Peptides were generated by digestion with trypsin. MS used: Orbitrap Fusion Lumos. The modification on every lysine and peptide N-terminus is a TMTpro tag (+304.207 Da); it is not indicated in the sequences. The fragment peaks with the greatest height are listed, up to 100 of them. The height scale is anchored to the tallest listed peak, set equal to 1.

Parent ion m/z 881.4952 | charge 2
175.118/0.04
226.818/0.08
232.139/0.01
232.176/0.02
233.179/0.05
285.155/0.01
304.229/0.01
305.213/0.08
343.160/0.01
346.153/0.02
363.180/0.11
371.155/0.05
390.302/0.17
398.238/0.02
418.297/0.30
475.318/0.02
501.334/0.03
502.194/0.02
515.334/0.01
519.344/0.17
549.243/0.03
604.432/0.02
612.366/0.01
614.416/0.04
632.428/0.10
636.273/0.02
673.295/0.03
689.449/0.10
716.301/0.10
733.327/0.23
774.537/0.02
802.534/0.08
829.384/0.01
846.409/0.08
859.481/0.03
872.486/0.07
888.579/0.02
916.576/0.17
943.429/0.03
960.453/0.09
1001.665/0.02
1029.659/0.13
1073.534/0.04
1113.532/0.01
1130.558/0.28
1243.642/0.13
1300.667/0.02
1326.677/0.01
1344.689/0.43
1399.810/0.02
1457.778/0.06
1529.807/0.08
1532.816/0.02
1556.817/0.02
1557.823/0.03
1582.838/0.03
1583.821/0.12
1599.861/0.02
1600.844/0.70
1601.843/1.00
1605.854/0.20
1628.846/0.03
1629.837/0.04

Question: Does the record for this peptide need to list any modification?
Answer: No reportable modification.

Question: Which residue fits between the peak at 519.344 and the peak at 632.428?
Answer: The gap comes to 113.084. The residue that fits is leucine or isoleucine (L/I), residue mass 113.084.

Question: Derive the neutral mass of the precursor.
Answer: A neutral mass of 1760.976 Da follows from (m/z − 1.00728) × 2.

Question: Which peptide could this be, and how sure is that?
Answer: ITIGLNLPSGEMGR [near certain]

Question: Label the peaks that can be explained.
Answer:
mz,ion
175.118,y1
232.139,y2
363.180,y3
549.243,y5
636.273,y6
733.327,y7
846.409,y8
960.453,y9
1073.534,y10
1130.558,y11
1243.642,y12
1344.689,y13
418.297,b1
519.344,b2
632.428,b3
689.449,b4
802.534,b5
916.576,b6
1029.659,b7
1399.810,b11
346.153,y3-NH3
716.301,y7-NH3
829.384,y8-NH3
943.429,y9-NH3
1113.532,y11-NH3
1326.677,y13-H2O
501.334,b2-H2O
614.416,b3-H2O
390.302,a1
604.432,a3
774.537,a5
888.579,a6
1001.665,a7
872.486,p-H2O++
285.155,int. GLN
371.155,int. PSGE
398.238,int. IGLN
502.194,int. PSGEM
305.213,cleaved tag